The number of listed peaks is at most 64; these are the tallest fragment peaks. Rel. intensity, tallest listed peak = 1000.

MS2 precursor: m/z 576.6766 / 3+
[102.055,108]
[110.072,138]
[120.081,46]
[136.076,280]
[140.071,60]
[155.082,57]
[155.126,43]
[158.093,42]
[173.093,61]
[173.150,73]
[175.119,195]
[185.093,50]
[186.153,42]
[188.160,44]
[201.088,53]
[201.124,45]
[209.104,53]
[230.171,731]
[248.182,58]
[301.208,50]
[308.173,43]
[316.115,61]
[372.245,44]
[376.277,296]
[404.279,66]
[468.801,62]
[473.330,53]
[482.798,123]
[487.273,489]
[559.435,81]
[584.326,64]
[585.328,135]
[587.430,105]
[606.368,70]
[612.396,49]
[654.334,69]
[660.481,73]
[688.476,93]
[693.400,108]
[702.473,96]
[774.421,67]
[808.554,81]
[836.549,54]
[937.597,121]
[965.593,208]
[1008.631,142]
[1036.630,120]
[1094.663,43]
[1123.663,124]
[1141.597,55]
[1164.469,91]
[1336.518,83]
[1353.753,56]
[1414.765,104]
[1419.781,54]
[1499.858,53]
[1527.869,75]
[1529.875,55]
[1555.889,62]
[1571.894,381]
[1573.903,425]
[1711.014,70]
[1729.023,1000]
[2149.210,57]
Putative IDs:
1. [TMT6plex]-K[TMT6plex]TFEASTEK[TMT6plex] (high)
Elemental formula: C69[13C]12H133N14[15N]3O23; Intensity explained: 24%; Backbone bonds with an ion: 6 of 8; Protein: Syntaxin-binding protein 4 (STXBP4, Q6ZWJ1); Location: 421-429; Taxon: Homo sapiens
Labelled peaks: 376.28 y1; 606.37 y3; 693.40 y4; 1141.60 y8; 587.43 b1; 688.48 b2; 482.80 b4 2+; 559.44 a1; 660.48 a2; 102.06 E immonium; 120.08 F immonium; 230.17 intact tag

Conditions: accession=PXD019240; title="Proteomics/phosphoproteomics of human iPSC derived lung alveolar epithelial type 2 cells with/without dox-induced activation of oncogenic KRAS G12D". The biological source of the sample is Homo sapiens. Proteolytic enzyme: trypsin. Mass spectrometer used: Q Exactive HF-X. The peak lists were processed by MaxQuant, which moves fragments of known charge to their 1+ m/z.